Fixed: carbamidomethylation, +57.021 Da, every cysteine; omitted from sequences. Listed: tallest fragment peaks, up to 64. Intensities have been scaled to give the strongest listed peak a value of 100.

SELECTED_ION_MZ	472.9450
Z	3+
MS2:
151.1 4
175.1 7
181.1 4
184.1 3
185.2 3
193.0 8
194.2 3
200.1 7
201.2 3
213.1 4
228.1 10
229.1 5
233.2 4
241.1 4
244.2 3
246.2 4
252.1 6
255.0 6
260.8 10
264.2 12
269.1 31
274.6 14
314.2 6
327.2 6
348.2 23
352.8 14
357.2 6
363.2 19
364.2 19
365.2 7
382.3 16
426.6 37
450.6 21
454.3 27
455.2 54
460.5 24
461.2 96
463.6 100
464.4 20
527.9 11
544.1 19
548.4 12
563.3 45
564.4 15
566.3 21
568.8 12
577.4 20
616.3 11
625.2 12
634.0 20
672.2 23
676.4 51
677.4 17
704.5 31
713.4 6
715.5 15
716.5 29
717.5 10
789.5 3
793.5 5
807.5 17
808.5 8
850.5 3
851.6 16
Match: R[Label:13C(6)]TNSTFNQVVLK[Label:2H(4)] (high)
Modified residues: a heavy SILAC label on R1 and a SILAC label on K12 | Precursor error: +0.1 ppm | Share of listed intensity explained: 24% | Protein match: Large ribosomal subunit protein eL18 (RPL18, Q07020) | Location: 38-49 | Organism: Homo sapiens | Precursor neutral mass: 1415.813 Da | Residues whose order the peaks leave open: R1-S4, N7-V9, V10-L11
Fragment annotation: 151.1: y1, 233.2: b4(2+), 264.2: y2 or b2, 348.2: b6-H2O(2+), 352.8: y6(2+), 357.2: b6(2+), 363.2: y3, 426.6: y7(2+), 527.9: b9(2+), 548.4: b5-H2O, 566.3: b5, 577.4: y10(2+) or b10(2+), 634.0: b11(2+), 704.5: y6, 713.4: b6, 851.6: y7

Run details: The sample originates from Homo sapiens. Enzyme used for proteolysis: trypsin. Acquisition was done on LTQ Orbitrap Elite. Low-resolution MS/MS; allow 0.5 m/z on fragment masses.